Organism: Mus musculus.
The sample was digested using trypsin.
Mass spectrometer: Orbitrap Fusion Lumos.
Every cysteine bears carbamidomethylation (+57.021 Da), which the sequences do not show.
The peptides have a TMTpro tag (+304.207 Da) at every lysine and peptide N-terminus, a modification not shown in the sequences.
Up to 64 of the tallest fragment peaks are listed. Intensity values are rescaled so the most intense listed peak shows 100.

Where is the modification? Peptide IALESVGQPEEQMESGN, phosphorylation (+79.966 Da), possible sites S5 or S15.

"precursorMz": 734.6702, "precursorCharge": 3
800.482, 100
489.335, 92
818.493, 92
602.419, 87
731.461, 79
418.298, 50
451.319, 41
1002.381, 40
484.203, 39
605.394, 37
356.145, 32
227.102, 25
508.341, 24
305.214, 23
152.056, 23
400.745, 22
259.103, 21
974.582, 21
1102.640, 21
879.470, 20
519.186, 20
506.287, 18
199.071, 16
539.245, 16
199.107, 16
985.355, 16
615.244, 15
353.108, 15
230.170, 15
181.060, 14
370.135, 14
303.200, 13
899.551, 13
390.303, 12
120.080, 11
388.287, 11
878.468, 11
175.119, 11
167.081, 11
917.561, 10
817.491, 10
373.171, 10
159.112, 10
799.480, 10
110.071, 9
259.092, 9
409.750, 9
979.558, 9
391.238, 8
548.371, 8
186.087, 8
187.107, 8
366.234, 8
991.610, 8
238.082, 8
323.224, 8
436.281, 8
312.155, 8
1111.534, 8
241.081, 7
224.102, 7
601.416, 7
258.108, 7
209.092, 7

The modification is assigned to S15: IALESVGQPEEQMES[+79.9663]GN. Modification at S15 explains b5 at 818.493, b7 at 974.582 and b8 at 1102.640; modification at S5 does not.

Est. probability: 0.99
Peak annotations:
418.30 → b1
489.34 → b2
602.42 → b3
731.46 → b4
818.49 → b5
917.56 → b6
974.58 → b7
1102.64 → b8
259.10 → y3-H3PO4
519.19 → y5-H3PO4
1002.38 → y9-H3PO4
800.48 → b5-H2O
899.55 → b6-H2O
390.30 → a1
159.11 → internal SV-CO
186.09 → internal GQ
187.11 → internal SV
199.11 → internal PE-CO
209.09 → internal PE-H2O
227.10 → internal PE
241.08 → internal EE-H2O
258.11 → internal EQ
259.09 → internal EE
356.15 → internal PEE
373.17 → internal ESVG
484.20 → internal QPEE
615.24 → internal PEEQM
305.21 → whole tag